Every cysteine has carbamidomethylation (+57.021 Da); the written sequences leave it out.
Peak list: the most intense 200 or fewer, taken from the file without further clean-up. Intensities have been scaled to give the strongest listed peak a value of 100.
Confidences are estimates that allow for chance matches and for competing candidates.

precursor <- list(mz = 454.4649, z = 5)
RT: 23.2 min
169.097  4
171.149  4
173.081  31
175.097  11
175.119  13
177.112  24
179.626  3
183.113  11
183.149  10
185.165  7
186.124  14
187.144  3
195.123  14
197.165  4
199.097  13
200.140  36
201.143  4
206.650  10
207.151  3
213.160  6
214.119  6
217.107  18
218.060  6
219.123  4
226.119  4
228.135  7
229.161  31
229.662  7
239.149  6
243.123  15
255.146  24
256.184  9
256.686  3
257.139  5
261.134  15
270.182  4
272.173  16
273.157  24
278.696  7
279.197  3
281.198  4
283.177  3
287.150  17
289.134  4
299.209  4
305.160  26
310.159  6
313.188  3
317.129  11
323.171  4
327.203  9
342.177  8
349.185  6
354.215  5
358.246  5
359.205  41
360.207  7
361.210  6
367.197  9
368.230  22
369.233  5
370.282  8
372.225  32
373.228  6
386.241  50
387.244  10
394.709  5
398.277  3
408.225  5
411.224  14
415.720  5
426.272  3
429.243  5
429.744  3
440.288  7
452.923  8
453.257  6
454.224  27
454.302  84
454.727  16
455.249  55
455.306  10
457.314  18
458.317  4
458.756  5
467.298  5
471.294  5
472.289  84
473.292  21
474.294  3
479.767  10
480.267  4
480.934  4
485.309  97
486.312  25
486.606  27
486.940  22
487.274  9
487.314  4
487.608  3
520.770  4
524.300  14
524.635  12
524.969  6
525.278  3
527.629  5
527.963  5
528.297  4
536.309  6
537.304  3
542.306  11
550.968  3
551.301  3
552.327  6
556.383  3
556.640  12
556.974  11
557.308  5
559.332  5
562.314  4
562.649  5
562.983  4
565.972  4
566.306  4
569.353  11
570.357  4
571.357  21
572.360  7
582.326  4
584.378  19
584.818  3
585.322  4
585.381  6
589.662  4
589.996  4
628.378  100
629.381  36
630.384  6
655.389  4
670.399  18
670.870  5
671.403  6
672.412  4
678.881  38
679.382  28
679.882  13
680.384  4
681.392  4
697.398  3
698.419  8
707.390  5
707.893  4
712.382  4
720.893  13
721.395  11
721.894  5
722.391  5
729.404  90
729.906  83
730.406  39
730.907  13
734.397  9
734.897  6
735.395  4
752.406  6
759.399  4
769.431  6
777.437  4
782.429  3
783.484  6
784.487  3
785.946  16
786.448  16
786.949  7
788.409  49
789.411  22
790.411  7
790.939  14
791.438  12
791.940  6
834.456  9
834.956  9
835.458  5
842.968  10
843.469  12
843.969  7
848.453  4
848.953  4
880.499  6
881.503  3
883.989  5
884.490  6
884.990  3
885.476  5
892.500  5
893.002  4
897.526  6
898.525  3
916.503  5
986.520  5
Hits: {"SGKIVVNLTGRLNKCGVISPR": "very strong, 99%"}
Mods: only the fixed ones
Precursor mass error: -0.7 ppm
Backbone bonds with an ion: 15 of 20
From protein: Small ribosomal subunit protein uS8A (RpS15Aa, P48149)
Protein positions: 58-78
Protein's organism: Drosophila melanogaster
Peak labels:
m/z 175.119: y1
m/z 185.165: int(IV-CO)
m/z 186.124: int(GK)
m/z 213.160: int(IV)
m/z 214.119: int(VN)
m/z 218.060: int(CG)
m/z 228.135: y4-NH3++
m/z 255.146: b3-H2O
m/z 270.182: int(GVI)
m/z 272.173: y2
m/z 273.157: b3
m/z 289.134: int(KC)
m/z 299.209: int(GKI)
m/z 313.188: int(VVN)
m/z 317.129: int(CGV)
m/z 327.203: int(VNL)
m/z 342.177: y3-NH3
m/z 358.246: a4
m/z 359.205: y3
m/z 360.207: y3 isotope
m/z 368.230: b4-H2O
m/z 369.233: b4-H2O isotope
m/z 386.241: b4
m/z 387.244: b4 isotope
m/z 394.709: y7++
m/z 398.277: int(GKIV)
m/z 426.272: int(IVVN)
m/z 457.314: a5
m/z 458.317: a5 isotope
m/z 458.756: y8++
m/z 467.298: b5-H2O
m/z 472.289: y4
m/z 473.292: y4 isotope
m/z 474.294: y4 2nd isotope
m/z 485.309: b5
m/z 486.312: b5 isotope
m/z 486.606: y13+++
m/z 486.940: y13+++ isotope
m/z 487.274: y13+++ 2nd isotope
m/z 487.608: y13+++ 3rd isotope
m/z 524.300: y14+++
m/z 524.635: y14+++ isotope
m/z 524.969: y14+++ 2nd isotope
m/z 556.383: a6
m/z 562.314: y15+++
m/z 562.649: y15+++ isotope
m/z 562.983: y15+++ 2nd isotope
m/z 571.357: y5
m/z 572.360: y5 isotope
m/z 584.378: b6
m/z 585.381: b6 isotope
m/z 628.378: y6
m/z 629.381: y6 isotope
m/z 630.384: y6 2nd isotope
m/z 678.881: y12++
m/z 679.382: y12++ isotope
m/z 679.882: y12++ 2nd isotope
m/z 680.384: y12++ 3rd isotope
m/z 698.419: b7
m/z 720.893: y13-NH3++
m/z 721.395: y13-NH3++ isotope
m/z 721.894: y13-NH3++ 2nd isotope
m/z 722.391: y13-NH3++ 3rd isotope
m/z 729.404: y13++
m/z 729.906: y13++ isotope
m/z 730.406: y13++ 2nd isotope
m/z 730.907: y13++ 3rd isotope
m/z 777.437: y14-NH3++
m/z 785.946: y14++
m/z 786.448: y14++ isotope
m/z 786.949: y14++ 2nd isotope
m/z 788.409: y7
m/z 789.411: y7 isotope
m/z 790.411: y7 2nd isotope
m/z 834.456: y15-NH3++
m/z 834.956: y15-NH3++ isotope
m/z 835.458: y15-NH3++ 2nd isotope
m/z 842.968: y15++
m/z 843.469: y15++ isotope
m/z 843.969: y15++ 2nd isotope
m/z 883.989: y16-NH3++
m/z 884.490: y16-NH3++ isotope
m/z 884.990: y16-NH3++ 2nd isotope
m/z 892.500: y16++
m/z 893.002: y16++ isotope
m/z 916.503: y8

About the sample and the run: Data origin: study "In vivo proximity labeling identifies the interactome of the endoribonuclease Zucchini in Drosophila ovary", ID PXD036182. Source species: Drosophila melanogaster. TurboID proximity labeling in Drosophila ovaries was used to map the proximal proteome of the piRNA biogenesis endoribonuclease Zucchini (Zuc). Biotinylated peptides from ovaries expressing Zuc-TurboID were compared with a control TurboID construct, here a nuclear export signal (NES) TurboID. Sample details: material: ovary; genotype: transgenic Zucchini-TurboID; treatment: bait: Zucchini-TurboID; extract: streptavidin-enriched biotinylated peptides. Digestion of the proteins employed trypsin. Which instrument and fragmentation? Orbitrap Eclipse and HCD.